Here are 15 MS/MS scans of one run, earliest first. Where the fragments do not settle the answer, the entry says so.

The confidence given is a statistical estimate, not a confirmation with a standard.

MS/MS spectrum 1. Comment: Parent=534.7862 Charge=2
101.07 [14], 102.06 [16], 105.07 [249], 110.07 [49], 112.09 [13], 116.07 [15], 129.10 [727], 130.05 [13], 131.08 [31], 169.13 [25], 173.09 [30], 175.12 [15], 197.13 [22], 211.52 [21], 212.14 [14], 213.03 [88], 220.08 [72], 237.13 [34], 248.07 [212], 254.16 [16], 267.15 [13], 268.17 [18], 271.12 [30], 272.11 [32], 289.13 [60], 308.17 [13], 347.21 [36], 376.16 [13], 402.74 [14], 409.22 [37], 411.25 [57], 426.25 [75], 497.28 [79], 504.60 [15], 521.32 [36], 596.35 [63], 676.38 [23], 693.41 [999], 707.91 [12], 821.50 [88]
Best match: SC(cam)KPVAPRPG, probability 99%
Assignments: y2 173.09; y4 426.25; y5 497.28; y6 596.35; y7 693.41; y7²⁺ 347.21; y8 821.50; y8²⁺ 411.25; b2 248.07; b3 376.16; y4-NH3 409.22; y7-NH3 676.38; y8-NH3²⁺ 402.74; a2 220.08; internal PV-CO 169.13; internal PV 197.13; internal PR 254.16; internal PVA 268.17; internal C(cam)K 289.13; internal PVAPR 521.32; imm. R-NH3 112.09

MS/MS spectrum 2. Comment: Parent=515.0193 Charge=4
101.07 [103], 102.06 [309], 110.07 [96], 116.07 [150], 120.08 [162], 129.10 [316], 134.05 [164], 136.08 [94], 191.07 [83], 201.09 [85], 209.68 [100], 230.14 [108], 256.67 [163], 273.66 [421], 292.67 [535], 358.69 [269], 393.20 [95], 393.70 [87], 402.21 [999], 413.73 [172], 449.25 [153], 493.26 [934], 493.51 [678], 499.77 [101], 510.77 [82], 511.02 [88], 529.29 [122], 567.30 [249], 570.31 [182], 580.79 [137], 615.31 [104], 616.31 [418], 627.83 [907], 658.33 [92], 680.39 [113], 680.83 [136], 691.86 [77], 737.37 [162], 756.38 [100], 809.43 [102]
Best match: GRVRDLEAELDQEQRRS, probability 99%
Assignments: y4²⁺ 273.66; y6²⁺ 402.21; y9²⁺ 580.79; y10²⁺ 616.31; y11²⁺ 680.83; y12²⁺ 737.37; y15³⁺ 615.31; b5²⁺ 292.67; b7²⁺ 413.73; b8²⁺ 449.25; b10²⁺ 570.31; b11²⁺ 627.83; b12²⁺ 691.86; b13²⁺ 756.38; y4-NH3 529.29; y5-NH3 658.33; y6-H2O²⁺ 393.20; y6-NH3²⁺ 393.70; b5-NH3 567.30; b6-NH3 680.39; b7-NH3 809.43; prec-NH3⁴⁺ 510.77; internal EA 201.09; imm. Q 101.07; imm. E 102.06; prec-NH3⁴⁺ iso1 511.02

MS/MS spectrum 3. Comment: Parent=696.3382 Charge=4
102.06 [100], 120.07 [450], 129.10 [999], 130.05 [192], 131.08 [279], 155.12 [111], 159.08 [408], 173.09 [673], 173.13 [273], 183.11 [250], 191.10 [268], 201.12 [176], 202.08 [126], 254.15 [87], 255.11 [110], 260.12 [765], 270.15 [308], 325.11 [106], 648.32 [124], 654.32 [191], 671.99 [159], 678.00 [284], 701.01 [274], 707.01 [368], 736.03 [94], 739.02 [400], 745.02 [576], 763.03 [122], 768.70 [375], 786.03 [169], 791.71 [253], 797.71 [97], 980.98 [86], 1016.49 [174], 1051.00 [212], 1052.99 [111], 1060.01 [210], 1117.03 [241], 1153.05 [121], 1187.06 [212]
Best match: KAAESERMEASDRIGELSASNASLSAT isolated at M+1, probability 70% / KAAESERMEASDRIGELSASN(deam)ASLSAT, probability 20%
Assignments for the first candidate: y1 120.07; y2 191.10; b18²⁺ 980.98; b18³⁺ 654.32; b19²⁺ 1016.49; b19³⁺ 678.00; b20²⁺ 1060.01; b20³⁺ 707.01; b21²⁺ 1117.03; b21³⁺ 745.02; b22³⁺ 768.70; b23³⁺ 797.71; y1-H2O 102.06; y2-H2O 173.09; y3-H2O 260.12; b2-NH3 183.11; b3-NH3 254.15; b20-H2O²⁺ 1051.00; b23-H2O²⁺ 1187.06; internal AS-CO 131.08; internal AS 159.08; internal LS-CO 173.13; internal LS 201.12; internal SN 202.08

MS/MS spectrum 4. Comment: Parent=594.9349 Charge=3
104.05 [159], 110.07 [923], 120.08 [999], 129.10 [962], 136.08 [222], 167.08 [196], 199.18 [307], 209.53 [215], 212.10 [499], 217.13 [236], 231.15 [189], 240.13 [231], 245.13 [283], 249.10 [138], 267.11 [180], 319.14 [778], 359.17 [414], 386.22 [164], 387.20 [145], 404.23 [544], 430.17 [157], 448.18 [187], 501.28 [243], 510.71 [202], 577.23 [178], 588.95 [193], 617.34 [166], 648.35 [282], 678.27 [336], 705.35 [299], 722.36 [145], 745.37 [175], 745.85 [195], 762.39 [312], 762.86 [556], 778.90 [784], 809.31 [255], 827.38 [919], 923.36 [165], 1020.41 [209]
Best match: KQFPFNPNMTEEHY isolated at M+1, probability 85% / something else, probability 15%
Assignments: y2 319.14; y3 448.18; y4 577.23; y5 678.27; y6 809.31; y7 923.36; y8 1020.41; y8²⁺ 510.71; b3 404.23; b4 501.28; b5 648.35; b6 762.39; y3-H2O 430.17; b2-NH3 240.13; b3-H2O 386.22; b3-NH3 387.20; b6-NH3 745.37; internal NP 212.10; internal FP-CO 217.13; internal FP 245.13; internal EH-H2O 249.10; internal EH 267.11; internal PFN 359.17; imm. M 104.05; imm. H 110.07; imm. F 120.08; imm. Y 136.08

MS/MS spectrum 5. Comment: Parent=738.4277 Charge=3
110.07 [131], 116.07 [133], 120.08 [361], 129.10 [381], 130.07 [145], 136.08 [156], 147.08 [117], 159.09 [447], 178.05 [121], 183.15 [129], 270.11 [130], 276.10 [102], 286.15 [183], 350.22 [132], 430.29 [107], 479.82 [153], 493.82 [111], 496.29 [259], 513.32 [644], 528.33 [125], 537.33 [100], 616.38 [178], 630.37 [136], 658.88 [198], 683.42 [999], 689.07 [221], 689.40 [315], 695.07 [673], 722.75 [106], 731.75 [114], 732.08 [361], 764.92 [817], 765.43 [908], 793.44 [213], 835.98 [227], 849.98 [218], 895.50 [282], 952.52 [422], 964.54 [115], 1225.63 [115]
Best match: KRSRLVFVSWGPDGIPIRQ isolated at M+2, probability 99%
Assignments: y1 147.08; y4 513.32; y6 683.42; y8 895.50; y9 952.52; y11 1225.63; b8²⁺ 493.82; b9²⁺ 537.33; b10²⁺ 630.37; b11²⁺ 658.88; b13²⁺ 764.92; b14²⁺ 793.44; b15²⁺ 849.98; y2-NH3 286.15; y4-NH3 496.29; prec-H2O³⁺ 731.75; prec-NH3³⁺ 732.08; internal GPD 270.11; imm. F 120.08; imm. W 159.09; b13²⁺ iso1 765.43

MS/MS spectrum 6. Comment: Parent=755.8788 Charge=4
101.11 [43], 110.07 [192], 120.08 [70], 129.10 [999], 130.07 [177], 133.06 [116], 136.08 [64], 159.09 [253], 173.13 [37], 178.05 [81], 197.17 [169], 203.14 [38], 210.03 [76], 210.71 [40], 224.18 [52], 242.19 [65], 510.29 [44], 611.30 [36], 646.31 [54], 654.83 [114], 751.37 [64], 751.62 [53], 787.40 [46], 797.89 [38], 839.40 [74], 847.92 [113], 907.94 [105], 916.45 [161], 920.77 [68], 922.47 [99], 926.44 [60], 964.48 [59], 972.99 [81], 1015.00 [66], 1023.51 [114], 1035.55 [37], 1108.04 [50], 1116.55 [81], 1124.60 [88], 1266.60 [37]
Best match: KISGTGNEWTLHTIGDSERRGYAGWIN isolated at M+2, probability 90%
Assignments: y1 133.06; y11²⁺ 654.83; y15²⁺ 847.92; y16²⁺ 916.45; y17²⁺ 972.99; y18²⁺ 1023.51; y19²⁺ 1116.55; y22²⁺ 1266.60; y25³⁺ 926.44; b2 242.19; b8 787.40; y11-NH3²⁺ 646.31; y15-NH3²⁺ 839.40; y16-NH3²⁺ 907.94; y17-NH3²⁺ 964.48; y18-NH3²⁺ 1015.00; y19-NH3²⁺ 1108.04; b2-H2O 224.18; a1 101.11; imm. H 110.07; imm. Y 136.08; imm. W 159.09

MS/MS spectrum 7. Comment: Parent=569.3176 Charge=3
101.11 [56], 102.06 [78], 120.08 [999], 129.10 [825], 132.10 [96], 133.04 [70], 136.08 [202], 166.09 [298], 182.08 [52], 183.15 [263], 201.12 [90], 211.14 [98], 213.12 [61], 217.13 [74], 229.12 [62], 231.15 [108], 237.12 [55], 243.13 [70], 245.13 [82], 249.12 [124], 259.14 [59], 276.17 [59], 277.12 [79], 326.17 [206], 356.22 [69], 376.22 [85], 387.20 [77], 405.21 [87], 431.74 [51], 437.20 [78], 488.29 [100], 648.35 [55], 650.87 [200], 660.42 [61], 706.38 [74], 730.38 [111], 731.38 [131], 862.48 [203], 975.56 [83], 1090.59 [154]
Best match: KFEPIDISDRKPFI isolated at M+1, probability 99%
Assignments: y1 132.10; y3 376.22; y5 660.42; y7 862.48; y7²⁺ 431.74; y8 975.56; y8²⁺ 488.29; y9 1090.59; y11²⁺ 650.87; b2 276.17; b3 405.21; b6 730.38; y12-H2O²⁺ 706.38; b2-NH3 259.14; b3-H2O 387.20; a1 101.11; internal PI-CO 183.15; internal IS 201.12; internal PI 211.14; internal PF-CO 217.13; internal ID 229.12; internal PF 245.13; internal FE-CO 249.12; internal FE 277.12; internal PID 326.17; imm. E 102.06; imm. F 120.08; b6 iso1 731.38

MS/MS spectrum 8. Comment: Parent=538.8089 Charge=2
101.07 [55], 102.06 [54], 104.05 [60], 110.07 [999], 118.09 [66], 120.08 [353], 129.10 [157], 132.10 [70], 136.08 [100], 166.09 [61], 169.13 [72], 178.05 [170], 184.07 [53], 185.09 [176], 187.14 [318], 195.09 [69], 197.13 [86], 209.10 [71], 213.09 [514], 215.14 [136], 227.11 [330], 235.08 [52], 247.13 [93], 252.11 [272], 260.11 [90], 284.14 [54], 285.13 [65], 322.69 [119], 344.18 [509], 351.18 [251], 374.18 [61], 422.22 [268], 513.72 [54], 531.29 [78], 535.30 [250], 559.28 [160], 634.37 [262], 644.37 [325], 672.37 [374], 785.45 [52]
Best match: NHVAIVVPDL, probability 99%
Assignments: y1 132.10; y2 247.13; y3 344.18; b2 252.11; b3 351.18; b4 422.22; b5 535.30; b6 634.37; b2-NH3 235.08; internal VP-CO 169.13; internal PD-CO 185.09; internal VP 197.13; internal PD 213.09; imm. H 110.07

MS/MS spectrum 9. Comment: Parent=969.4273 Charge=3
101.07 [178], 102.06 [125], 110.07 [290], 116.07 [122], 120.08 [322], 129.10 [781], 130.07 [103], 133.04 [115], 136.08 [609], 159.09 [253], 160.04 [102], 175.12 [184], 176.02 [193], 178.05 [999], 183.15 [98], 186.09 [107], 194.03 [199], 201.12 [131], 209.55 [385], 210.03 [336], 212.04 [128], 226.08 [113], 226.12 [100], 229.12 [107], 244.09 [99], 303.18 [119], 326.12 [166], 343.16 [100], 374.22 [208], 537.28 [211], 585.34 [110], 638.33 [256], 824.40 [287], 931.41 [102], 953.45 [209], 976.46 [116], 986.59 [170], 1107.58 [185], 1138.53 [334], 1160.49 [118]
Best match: KEWDSEGVNDLEDSYGQEWTYAQR isolated at M+1, probability 90%
Assignments: y1 175.12; y2 303.18; y3 374.22; y4 537.28; y5 638.33; y6 824.40; y7 953.45; y9 1138.53; b8 931.41; b10 1160.49; internal NDL 343.16; imm. Q 101.07; imm. E 102.06; imm. Y 136.08; imm. W 159.09

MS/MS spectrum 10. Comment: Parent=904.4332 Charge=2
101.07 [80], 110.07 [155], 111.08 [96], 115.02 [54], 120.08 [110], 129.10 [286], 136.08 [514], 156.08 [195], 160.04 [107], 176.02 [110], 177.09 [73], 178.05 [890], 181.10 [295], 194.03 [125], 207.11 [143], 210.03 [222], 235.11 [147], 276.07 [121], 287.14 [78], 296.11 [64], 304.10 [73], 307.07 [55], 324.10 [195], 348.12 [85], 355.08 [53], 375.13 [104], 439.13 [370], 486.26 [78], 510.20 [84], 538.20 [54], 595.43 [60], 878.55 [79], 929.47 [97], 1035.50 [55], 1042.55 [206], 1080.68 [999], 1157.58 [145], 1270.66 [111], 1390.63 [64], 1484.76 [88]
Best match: YC(cam)DVLDIRPEELQSA, probability 99%
Assignments: y2 177.09; y8 929.47; y9 1042.55; y10 1157.58; y11 1270.66; y13 1484.76; b2 324.10; b3 439.13; b4 538.20; b8 1035.50; b11 1390.63; y3-H2O 287.14; a2 296.11; a4 510.20; internal C(cam)DV 375.13; imm. Q 101.07; imm. Y 136.08

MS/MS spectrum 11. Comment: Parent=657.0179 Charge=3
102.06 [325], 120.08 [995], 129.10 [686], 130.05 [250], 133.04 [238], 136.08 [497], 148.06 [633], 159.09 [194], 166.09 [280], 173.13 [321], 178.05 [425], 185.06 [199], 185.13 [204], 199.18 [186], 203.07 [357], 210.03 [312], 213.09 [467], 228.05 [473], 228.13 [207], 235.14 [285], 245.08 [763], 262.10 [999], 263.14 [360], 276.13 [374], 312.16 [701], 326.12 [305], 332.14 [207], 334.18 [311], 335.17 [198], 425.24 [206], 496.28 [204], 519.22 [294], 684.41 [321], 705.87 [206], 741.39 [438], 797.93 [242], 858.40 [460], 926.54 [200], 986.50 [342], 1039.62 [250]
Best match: KGDMSPELKPDVLALINE, probability 90%
Assignments: y1 148.06; y2 262.10; b5 519.22; b8 858.40; b9 986.50; b13²⁺ 705.87; b14²⁺ 741.39; b15²⁺ 797.93; y1-H2O 130.05; y2-NH3 245.08; internal PDV 312.16; internal PDVL 425.24; internal PDVLA 496.28; imm. E 102.06

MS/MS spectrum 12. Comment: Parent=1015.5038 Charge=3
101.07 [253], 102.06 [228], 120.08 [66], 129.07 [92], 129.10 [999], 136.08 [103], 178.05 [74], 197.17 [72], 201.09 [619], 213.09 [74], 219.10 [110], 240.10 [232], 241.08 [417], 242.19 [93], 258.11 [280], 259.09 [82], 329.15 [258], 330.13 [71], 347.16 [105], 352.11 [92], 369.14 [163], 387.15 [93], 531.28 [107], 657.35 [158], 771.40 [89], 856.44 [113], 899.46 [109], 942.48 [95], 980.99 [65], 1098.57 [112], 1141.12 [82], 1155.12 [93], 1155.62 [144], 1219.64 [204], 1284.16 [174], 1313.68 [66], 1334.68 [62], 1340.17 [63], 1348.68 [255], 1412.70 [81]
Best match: KLSSDVRNLNADLDQIREQLEEEQEA isolated at M+2, probability 90%
Assignments: y2 219.10; y3 347.16; b2 242.19; b5 531.28; b12 1313.68; b12²⁺ 657.35; b14²⁺ 771.40; b19²⁺ 1098.57; b20²⁺ 1155.12; b21²⁺ 1219.64; b22²⁺ 1284.16; b23²⁺ 1348.68; b24²⁺ 1412.70; y2-H2O 201.09; y3-H2O 329.15; y3-NH3 330.13; b23-NH3²⁺ 1340.17; internal EEQ-H2O 369.14; internal EEQ 387.15; imm. Q 101.07; imm. E 102.06; b20²⁺ iso1 1155.62

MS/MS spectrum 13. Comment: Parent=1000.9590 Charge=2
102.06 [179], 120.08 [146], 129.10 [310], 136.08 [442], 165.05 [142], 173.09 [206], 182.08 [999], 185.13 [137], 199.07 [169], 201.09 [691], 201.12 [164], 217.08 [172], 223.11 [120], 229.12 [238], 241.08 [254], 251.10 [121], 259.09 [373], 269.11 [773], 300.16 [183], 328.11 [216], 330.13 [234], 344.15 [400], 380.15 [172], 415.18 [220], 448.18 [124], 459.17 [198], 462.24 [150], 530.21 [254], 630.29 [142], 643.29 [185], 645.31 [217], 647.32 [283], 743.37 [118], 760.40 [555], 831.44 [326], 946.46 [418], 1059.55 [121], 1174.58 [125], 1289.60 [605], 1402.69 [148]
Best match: KAFDNAIADLDDLAEESY isolated at M+1, probability 90%
Assignments: y1 182.08; y2 269.11; b4 462.24; b6 647.32; b7 760.40; b8 831.44; b9 946.46; b10 1059.55; b11 1174.58; b12 1289.60; b12²⁺ 645.31; b13 1402.69; y2-H2O 251.10; y3-H2O 380.15; b6-NH3 630.29; b7-NH3 743.37; internal AE-CO 173.09; internal AI 185.13; internal ES-H2O 199.07; internal AE 201.09; internal DL-CO 201.12; internal ES 217.08; internal DL 229.12; internal EE-H2O 241.08; internal EE 259.09; internal IAD 300.16; internal AEE 330.13; internal DLD 344.15; internal ADLD 415.18; internal AFDN 448.18; internal DLDD 459.17; imm. E 102.06; imm. F 120.08; imm. Y 136.08

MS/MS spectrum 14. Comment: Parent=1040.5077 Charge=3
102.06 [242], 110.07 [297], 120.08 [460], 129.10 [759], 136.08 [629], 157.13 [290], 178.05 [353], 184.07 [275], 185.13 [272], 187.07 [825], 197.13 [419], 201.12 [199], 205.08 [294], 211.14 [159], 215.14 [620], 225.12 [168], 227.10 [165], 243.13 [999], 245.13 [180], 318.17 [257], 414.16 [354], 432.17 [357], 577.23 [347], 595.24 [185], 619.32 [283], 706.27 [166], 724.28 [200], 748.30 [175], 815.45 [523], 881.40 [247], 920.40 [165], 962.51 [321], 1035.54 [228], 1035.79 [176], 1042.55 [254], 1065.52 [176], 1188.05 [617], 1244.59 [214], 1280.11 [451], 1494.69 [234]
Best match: KDLISGDELASDSYPYKYVDDIAIEIEG isolated at M+1, probability 90%
Assignments: y2 205.08; y3 318.17; b10 1042.55; b12 1244.59; b14 1494.69; b21²⁺ 1188.05; b23²⁺ 1280.11; y2-H2O 187.07; b2-NH3 227.10; imm. E 102.06; imm. Y 136.08

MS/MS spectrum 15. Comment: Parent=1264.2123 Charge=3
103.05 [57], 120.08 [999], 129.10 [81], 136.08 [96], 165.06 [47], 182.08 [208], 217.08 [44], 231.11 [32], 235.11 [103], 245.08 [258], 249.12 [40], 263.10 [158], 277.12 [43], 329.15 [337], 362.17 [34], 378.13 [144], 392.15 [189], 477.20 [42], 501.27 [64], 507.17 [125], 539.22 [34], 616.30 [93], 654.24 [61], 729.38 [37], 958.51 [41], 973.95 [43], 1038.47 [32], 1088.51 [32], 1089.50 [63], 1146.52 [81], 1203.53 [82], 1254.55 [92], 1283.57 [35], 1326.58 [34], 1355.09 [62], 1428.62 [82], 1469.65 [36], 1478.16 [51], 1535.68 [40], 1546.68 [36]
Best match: KSLGDDLTEEDIDDMIRETDTDGSGFVDFDEFY isolated at M+1, probability 99%
Assignments: y1 182.08; y2 329.15; b5 501.27; b6 616.30; b7 729.38; b10 1088.51; b11 1203.53; b14 1546.68; b17²⁺ 973.95; b18²⁺ 1038.47; b20²⁺ 1146.52; b22²⁺ 1254.55; b24²⁺ 1326.58; b25²⁺ 1355.09; b26²⁺ 1428.62; b27²⁺ 1478.16; b28²⁺ 1535.68; b27-NH3²⁺ 1469.65; internal TD 217.08; internal DF-CO 235.11; internal ED 245.08; internal EF-CO 249.12; internal DF 263.10; internal EF 277.12; internal FVD 362.17; internal DFD 378.13; internal FDE 392.15; internal VDFD 477.20; internal DFDE 507.17; internal FDEF 539.22; imm. F 120.08; imm. Y 136.08; b10 iso1 1089.50

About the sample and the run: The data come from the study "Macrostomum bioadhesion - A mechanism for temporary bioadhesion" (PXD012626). Origin (species): Macrostomum lignano. Sample details: strain: DV1; material: tail tissue; extract: deglycosylated. Cleavage enzyme: Lys-N. Fragment spectra were generated by HCD and measured on Q Exactive.